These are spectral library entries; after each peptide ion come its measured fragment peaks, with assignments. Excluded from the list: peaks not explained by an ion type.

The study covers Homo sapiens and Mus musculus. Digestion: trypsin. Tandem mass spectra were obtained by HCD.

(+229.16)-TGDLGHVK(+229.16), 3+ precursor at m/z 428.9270
110.0710	77	imm H
167.0924	10	int GH-CO
195.0874	10	int GH
209.1393	12	int HV-CO
230.1699	40	cleaved tag
237.1344	6	int HV
306.7050	16	y3(2+)
308.1708	4	int LGH
331.2174	4	b1
335.2160	5	y4(2+)
376.2752	85	y1
388.2391	7	b2
405.7182	5	b6(2+)
475.3437	80	y2
503.2655	100	b3
588.3552	5	a4
612.4017	5	y3
616.3493	21	b4
645.3760	6	a5
669.4224	4	y4
673.3700	70	b5
810.4273	3	b6
Estimated confidence: near certain

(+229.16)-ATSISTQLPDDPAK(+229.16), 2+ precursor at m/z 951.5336
230.1700	74	cleaved tag
273.2122	11	a1
301.2073	18	b1
376.2754	49	y1
402.2554	13	b2
447.3139	5	y2
489.2867	28	b3
544.3649	100	y3
574.3754	10	a4
602.3694	16	b4
659.3905	14	y4
689.4005	12	b5
790.4429	10	b6
871.4691	20	y6
890.5115	7	a7
891.5099	8	a7 isotope
900.4963	7	b7-H2O
901.4879	5	b7-NH3
918.5054	24	b7
1031.5835	11	b8
1032.5911	13	b8 isotope
Estimated confidence: near certain

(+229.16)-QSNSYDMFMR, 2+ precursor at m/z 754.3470
120.0807	18	imm F
136.0757	16	imm Y
158.0923	14	y1-NH3
175.1189	71	y1
230.1701	100	cleaved tag
289.1326	18	y2-NH3
306.1589	7	y2
330.2336	24	a1
358.2285	30	b1
445.2584	9	b2
559.3026	11	b3
584.2668	58	y4
646.3336	16	b4
924.4196	49	b6
1055.4602	12	b7
Estimated confidence: near certain

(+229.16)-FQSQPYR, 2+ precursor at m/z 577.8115
158.0916	10	y1-NH3
175.1183	53	y1
230.1695	100	cleaved tag
233.1276	21	int PY-CO
261.1227	8	int PY
321.1547	15	y2-NH3
349.2432	11	a1
377.2370	18	b1
418.2072	38	y3-NH3
435.2337	16	y3
505.2978	27	b2
564.3331	7	a3
574.3178	8	b3-H2O
592.3287	26	b3
650.3290	10	y5
692.3888	18	a4
702.3734	7	b4-H2O
720.3870	49	b4
778.3817	13	y6
980.4883	10	b6
Estimated confidence: near certain